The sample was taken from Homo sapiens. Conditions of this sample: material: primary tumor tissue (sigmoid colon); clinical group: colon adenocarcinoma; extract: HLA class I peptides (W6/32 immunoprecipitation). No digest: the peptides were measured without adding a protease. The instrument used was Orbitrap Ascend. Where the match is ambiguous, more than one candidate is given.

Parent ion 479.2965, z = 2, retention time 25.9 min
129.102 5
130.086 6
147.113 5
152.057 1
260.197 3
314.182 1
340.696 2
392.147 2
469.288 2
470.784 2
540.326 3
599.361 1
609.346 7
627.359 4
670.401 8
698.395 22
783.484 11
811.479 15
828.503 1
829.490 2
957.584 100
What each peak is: precursor 957.584, b7 698.395, b8 811.479, a8 783.484, a7 670.401, b6-H2O 609.346, y1-NH3 130.086, y1-H2O 129.102, y1 147.113, b6 627.359, y2 260.197, b5 540.326, precursor-NH3++ 470.784, b4 469.288, b7-H2O++ 340.696, b6++ 314.182, a6 599.361
Candidate: RALQASALK
Reliability: 0.99
Lower-ranked matches: n/a
PTMs: none
Chemical formula: C41H76N14O12
Share of listed intensity explained: 97%
Backbone bonds with an ion: 5 of 8
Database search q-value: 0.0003
Protein: Fructose-bisphosphate aldolase A (ALDOA, P04075)
Protein positions: 304-312
Organism: Homo sapiens
Neutral mass: 956.578 Da
Stretches of unproven order: R1-Q4